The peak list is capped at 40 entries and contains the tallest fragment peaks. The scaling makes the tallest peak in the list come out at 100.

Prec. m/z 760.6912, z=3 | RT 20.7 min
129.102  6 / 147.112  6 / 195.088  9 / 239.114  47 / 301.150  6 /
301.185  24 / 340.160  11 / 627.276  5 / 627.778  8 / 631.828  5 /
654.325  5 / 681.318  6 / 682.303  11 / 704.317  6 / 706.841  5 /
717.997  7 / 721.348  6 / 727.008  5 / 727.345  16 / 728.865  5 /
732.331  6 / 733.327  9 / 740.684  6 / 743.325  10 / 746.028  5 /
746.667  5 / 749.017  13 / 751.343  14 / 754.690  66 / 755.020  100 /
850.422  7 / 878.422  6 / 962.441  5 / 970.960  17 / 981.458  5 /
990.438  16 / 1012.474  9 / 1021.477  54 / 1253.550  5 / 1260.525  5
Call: THTGEKPYIC[Carbamidomethyl]NEC[Carbamidomethyl]GKGFPGK, probability 0.90
Modifications: carbamidomethylation on C10 and carbamidomethylation on C13
Molecular formula: C98H150N28O31S2
Theoretical neutral mass: 2279.0463 Da
Explained intensity: 72%
Bonds covered: 8 of 19
Measured neutral mass: 2279.052 Da
Residues the ladder does not order: G4-K6, P7-I9, C10-E12, C13-F17, P18-G19
Annotation:
- 129.102: y1-H2O
- 147.112: y1
- 239.114: b2
- 301.185: y3
- 340.160: b3
- 627.276: y11^2
- 627.778: y11^2 M+1
- 654.325: b6
- 681.318: y18^3
- 727.008: y19^3
- 754.690: precursor-H2O^3
- 755.020: precursor-NH3^3
- 850.422: y8
- 962.441: y9-NH3
- 970.960: y17^2
- 990.438: b17^2
- 1012.474: y18-H2O^2
- 1021.477: y18^2
- 1253.550: y11

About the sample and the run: Experimental condition: run type: standard. Peptide fragmentation: HCD. Material: synthetic peptides.